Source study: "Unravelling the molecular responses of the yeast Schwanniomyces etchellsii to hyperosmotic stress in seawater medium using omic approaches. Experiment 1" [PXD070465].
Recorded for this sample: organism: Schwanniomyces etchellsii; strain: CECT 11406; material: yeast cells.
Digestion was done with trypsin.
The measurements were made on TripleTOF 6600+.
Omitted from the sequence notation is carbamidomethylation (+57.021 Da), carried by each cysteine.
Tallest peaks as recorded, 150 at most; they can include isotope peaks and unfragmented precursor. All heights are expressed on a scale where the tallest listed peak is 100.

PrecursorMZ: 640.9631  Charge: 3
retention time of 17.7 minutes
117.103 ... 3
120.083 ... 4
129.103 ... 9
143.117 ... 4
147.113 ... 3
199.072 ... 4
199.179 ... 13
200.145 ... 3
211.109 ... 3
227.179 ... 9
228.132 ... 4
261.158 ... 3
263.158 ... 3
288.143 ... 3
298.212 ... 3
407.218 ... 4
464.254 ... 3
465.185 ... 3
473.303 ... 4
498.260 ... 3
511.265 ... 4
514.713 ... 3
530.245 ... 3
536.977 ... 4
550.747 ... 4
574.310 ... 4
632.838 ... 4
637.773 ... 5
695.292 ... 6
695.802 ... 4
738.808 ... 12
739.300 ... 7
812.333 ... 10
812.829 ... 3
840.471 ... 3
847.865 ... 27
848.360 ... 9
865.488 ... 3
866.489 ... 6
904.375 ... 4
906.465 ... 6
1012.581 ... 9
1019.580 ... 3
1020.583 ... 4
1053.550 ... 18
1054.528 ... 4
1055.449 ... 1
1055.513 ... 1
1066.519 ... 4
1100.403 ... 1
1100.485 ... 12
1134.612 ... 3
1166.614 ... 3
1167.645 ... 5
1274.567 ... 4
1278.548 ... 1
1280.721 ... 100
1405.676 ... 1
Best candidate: ILAFSDSSPTSMEHNER
Estimated probability: 90%
Monoisotopic mass: 1919.8683 Da
Matched intensity: 31%
Bond coverage: 6 of 16
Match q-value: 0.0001
Stretches of unproven order: P9-R17
Ions assigned: Imm-F (120.083); a2 (199.179); b2 (227.179); b3 (298.212); y9(2+) (550.747); y11(2+) (637.773); y12(2+) (695.292); y13(2+) (738.808); y14(2+) (812.333); y14(2+)+i (812.829); y15(2+) (847.865); y15(2+)+i (848.360); y9 (1100.485); y11 (1274.567)